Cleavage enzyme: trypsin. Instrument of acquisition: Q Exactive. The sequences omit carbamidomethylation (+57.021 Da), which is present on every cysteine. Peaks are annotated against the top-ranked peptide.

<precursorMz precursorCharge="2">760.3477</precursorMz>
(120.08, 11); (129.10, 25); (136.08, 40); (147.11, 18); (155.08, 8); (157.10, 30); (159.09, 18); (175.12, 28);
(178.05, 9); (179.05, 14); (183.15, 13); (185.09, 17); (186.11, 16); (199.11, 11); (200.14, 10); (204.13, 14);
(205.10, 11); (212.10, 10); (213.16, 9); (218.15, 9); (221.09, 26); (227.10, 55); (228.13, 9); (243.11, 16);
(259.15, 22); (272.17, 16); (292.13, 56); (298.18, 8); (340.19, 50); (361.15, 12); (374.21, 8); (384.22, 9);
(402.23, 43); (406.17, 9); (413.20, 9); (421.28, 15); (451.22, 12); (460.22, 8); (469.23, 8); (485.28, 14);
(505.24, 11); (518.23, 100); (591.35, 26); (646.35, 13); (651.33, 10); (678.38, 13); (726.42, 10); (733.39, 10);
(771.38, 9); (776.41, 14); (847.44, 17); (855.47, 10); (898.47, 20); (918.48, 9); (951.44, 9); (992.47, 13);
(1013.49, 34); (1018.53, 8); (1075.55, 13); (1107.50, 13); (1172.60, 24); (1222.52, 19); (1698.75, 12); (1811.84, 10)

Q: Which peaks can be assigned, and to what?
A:
  147.11 y_1 +K
  204.13 y_2 +G
  402.23 y_4 +PT
  646.35 y_6 +PF
  733.39 y_7 +S
  992.47 y_10 +GSD
  1107.50 y_11 +D
  1222.52 y_12 +D
  185.09 b_2 +SP
  298.18 b_3 +L
  413.20 b_4 +D
  129.10 y_1-H2O
  384.22 y_4-H2O
  157.10 a_2
  120.08 imm(F)

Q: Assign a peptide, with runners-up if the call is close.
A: SPLDDGSDSPFPTGK (prob. 99%)
Looks chimeric with: YGANVDGYSPIYAK, 2+, precursor 759.37. Ions: y_2 218.15, b_2 221.09, b_4 406.17, b_5 505.24, y_5 591.35, y_6 678.38, y_8 898.47, y_9 1013.49